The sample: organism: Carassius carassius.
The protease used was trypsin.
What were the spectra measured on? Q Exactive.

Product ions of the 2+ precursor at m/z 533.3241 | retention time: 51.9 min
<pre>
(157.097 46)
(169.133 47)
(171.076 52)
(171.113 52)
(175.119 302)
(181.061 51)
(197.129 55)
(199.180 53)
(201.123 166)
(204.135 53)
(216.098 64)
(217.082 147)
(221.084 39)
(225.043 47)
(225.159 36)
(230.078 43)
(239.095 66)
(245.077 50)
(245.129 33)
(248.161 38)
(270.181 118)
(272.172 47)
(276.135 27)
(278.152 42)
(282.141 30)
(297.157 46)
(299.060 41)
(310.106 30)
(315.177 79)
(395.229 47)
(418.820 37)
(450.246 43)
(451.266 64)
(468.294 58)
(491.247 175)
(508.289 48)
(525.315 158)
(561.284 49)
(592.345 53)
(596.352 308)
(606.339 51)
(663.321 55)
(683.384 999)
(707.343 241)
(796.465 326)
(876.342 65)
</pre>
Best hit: VGLISAGPPVR, 99%
Modified residues: none
Theoretical neutral mass: 1064.6342 Da
Precursor error: -0.5 ppm
Matched intensity: 60%
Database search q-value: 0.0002
Labelled peaks: 157.097 is b_2, 169.133 is int(PV-CO), 171.113 is int(GL), 175.119 is y_1, 197.129 is int(PV), 201.123 is int(IS), 216.098 is int(SAG), 270.181 is b_3, 451.266 is y_4-NH3, 468.294 is y_4, 508.289 is y_5-NH3, 525.315 is y_5, 596.352 is y_6, 683.384 is y_7, 796.465 is y_8